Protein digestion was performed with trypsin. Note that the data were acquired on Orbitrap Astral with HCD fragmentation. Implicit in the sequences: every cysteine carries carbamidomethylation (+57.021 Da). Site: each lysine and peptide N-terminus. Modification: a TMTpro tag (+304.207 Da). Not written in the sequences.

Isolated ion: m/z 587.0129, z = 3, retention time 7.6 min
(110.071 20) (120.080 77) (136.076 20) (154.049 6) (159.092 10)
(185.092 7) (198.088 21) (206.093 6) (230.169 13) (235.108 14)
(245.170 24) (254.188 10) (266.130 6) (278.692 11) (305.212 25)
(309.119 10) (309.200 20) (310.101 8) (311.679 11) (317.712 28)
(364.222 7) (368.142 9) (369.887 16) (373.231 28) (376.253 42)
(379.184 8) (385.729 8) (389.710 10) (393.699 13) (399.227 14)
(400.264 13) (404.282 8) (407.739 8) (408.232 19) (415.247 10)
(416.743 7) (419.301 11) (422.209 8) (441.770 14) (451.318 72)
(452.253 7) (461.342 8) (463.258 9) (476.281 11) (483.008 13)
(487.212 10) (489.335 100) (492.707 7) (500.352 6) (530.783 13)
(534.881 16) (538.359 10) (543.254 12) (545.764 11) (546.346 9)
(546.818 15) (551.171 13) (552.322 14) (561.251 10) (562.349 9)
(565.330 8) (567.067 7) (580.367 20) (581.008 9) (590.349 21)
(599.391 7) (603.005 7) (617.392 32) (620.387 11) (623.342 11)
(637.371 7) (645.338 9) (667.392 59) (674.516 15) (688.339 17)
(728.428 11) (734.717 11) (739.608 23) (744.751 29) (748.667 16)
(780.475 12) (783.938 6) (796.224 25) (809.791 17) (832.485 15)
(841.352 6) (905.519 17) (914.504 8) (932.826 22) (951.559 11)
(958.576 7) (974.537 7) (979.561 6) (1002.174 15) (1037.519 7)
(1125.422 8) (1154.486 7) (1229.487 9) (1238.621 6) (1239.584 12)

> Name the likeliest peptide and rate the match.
{"ALQQSFLSEK": "99%"}

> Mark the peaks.
* 451.318 = y1
* 580.367 = y2
* 667.392 = y3
* 780.475 = y4
* 376.253 = b1
* 489.335 = b2
* 617.392 = b3
* 832.485 = b5
* 979.561 = b6
* 562.349 = y2-H2O
* 599.391 = b3-H2O
* 728.428 = b4-NH3
* 461.342 = a2
* 951.559 = a6
* 581.008 = prec-H2O(3+)
* 120.080 = imm. F
* 305.212 = whole tag

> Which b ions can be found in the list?
b1, b2, b3, b5 and b6.

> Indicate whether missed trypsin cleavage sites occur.
No site was missed.